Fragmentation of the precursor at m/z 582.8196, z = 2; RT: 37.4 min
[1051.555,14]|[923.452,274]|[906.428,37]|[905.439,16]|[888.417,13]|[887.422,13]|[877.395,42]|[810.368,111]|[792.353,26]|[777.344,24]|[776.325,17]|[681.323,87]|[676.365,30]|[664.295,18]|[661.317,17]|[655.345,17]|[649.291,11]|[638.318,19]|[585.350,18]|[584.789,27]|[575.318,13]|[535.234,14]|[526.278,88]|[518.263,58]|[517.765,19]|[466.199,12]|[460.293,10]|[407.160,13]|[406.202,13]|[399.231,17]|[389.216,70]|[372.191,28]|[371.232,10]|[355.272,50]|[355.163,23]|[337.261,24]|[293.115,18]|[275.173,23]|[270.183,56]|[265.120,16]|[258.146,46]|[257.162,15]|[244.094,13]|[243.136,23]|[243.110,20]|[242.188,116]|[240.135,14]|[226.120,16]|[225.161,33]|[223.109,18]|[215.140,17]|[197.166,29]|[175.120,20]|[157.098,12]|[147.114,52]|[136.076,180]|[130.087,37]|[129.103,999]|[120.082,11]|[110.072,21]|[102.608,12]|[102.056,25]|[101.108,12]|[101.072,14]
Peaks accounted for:
y1: 147.114
y2: 275.173
y3: 389.216
y4: 518.263
y5: 681.323
y6: 810.368
y7: 923.452
y8: 1051.555
y8^2+: 526.278
b2: 242.188
b3: 355.272
y1-H2O: 129.103
y1-NH3: 130.087
y2-H2O: 257.162
y2-NH3: 258.146
y3-NH3: 372.191
y5-NH3: 664.295
y6-H2O: 792.353
y7-H2O: 905.439
y7-NH3: 906.428
y8-NH3^2+: 517.765
b2-NH3: 225.161
b3-H2O: 337.261
int LE-CO: 215.140
int NQ: 243.110
int LE: 243.136
int EN: 244.094
int EY-CO: 265.120
int EY: 293.115
int KLE: 371.232
int LEY: 406.202
int YEN: 407.160
imm. Q: 101.072
imm. K: 101.108
imm. E: 102.056
imm. Y: 136.076
Proposed sequence: LKLEYENQK
Probability: 0.99
Mass error: +5.2 ppm
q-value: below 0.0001
Protein: Cytochrome c oxidase assembly factor 3 (CAALFM_C701610WA, A0A1D8PQV7)
Residues: 80-88
Species: Candida albicans
Measured neutral mass: 1163.625 Da
Stretches of unproven order: none

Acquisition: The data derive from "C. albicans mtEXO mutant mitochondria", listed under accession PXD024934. The material is from Candida albicans. Sample details: material: isolated mitochondria; extract: FASP trypsin digest. The digesting enzyme was trypsin. Spectra were recorded on LTQ Orbitrap Elite using HCD fragmentation.